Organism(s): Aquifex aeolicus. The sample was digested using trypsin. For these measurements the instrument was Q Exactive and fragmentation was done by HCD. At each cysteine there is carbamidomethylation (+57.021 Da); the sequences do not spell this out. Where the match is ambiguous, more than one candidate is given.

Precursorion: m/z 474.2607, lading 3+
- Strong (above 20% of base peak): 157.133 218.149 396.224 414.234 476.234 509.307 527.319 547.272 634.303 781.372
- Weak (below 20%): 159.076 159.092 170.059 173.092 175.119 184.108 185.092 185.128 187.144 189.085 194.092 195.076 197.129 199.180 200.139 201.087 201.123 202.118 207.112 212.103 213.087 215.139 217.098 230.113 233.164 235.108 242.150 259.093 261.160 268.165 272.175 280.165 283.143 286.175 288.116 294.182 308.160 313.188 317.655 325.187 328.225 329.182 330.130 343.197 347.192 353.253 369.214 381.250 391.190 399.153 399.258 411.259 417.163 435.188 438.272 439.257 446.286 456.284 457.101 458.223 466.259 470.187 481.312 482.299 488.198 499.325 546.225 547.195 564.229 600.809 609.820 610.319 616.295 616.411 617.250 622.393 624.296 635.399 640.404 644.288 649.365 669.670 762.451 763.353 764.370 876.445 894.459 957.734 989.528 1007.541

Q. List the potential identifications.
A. AIQTLIFSAEEAK
How sure: 99%

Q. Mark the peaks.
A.
mz,ion
218.15,y2
347.19,y3
476.23,y4
547.27,y5
634.30,y6
317.66,y6^2+
781.37,y7
391.19,y7^2+
894.46,y8
1007.54,y9
185.13,b2
313.19,b3
414.23,b4
527.32,b5
640.40,b6
200.14,y2-H2O
201.12,y2-NH3
329.18,y3-H2O
458.22,y4-H2O
616.30,y6-H2O
876.45,y8-H2O
989.53,y9-H2O
609.82,y11-H2O^2+
610.32,y11-NH3^2+
396.22,b4-H2O
509.31,b5-H2O
622.39,b6-H2O
157.13,a2
499.33,a5
159.08,internal SA
173.09,internal AE-CO
187.14,internal TL-CO
197.13,internal TL-H2O
201.09,internal AE
202.12,internal QT-CO
207.11,internal FS-CO
212.10,internal QT-H2O
215.14,internal TL
217.10,internal FS-H2O
230.11,internal QT
233.16,internal IF-CO
235.11,internal FS
242.15,internal IQ
259.09,internal EE
261.16,internal IF
288.12,internal SAE
325.19,internal IQT-H2O
328.23,internal TLI
330.13,internal AEE
343.20,internal IQT
417.16,internal SAEE
435.19,internal FSAE
456.28,internal IQTL

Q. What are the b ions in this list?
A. b2, b3, b4, b5 and b6.